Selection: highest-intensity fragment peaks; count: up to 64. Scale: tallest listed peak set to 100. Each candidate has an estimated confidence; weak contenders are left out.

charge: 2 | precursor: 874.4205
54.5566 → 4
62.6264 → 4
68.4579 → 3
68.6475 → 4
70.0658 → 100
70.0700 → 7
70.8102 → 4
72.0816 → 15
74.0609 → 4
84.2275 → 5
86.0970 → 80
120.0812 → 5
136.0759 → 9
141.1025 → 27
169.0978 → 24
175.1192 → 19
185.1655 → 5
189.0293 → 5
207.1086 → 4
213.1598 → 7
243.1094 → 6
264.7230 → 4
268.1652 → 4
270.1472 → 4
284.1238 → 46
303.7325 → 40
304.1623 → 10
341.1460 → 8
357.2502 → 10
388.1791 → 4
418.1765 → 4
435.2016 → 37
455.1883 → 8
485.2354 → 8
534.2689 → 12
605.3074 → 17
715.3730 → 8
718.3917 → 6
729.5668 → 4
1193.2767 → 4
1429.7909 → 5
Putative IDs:
- [-17.0265]-QYLPADGNSTLAVMER (confidence 99%)
Modified residues: cyclisation to pyroglutamate on the N-terminus
Formula: C75H118N20O26S
Explained intensity: 74%
Protein: Phosphoketolase (FTRO_0080320, A0A3F3H105)
Residues: 574-589
Organism: Fructobacillus tropaeoli
Measured neutral mass: 1746.826 Da
Order not shown by the fragments: Q1-P4, A5-T10
Labelled peaks:
70.0658	imm. P
86.0970	imm. L/I
284.1238	int(PAD)
435.2016	y(3)
141.1025	int(PA-CO)
169.0978	int(PA)
175.1192	y(1)
605.3074	y(5)
72.0816	imm. V
534.2689	y(4)
304.1623	y(2)
136.0759	imm. Y
485.2354	b(4)
455.1883	int(PADGN)
341.1460	int(PADG)
718.3917	y(6)
74.0609	imm. T
418.1765	y(3)-NH3

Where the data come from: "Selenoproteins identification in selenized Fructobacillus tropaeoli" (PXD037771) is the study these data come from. This sample is of Fructobacillus tropaeoli origin. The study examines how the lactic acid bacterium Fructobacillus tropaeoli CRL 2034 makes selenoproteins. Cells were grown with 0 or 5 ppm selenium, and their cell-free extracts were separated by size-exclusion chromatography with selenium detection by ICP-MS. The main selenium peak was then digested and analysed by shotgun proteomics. Experimental condition: strain: CRL 2034; material: cell-free extract; medium: MRSf; time: 24 h growth; extract: size-exclusion chromatography selenium peak fraction, trypsin digest. The enzyme used for digestion was trypsin. Fragmentation: HCD; instrument: Q Exactive HF.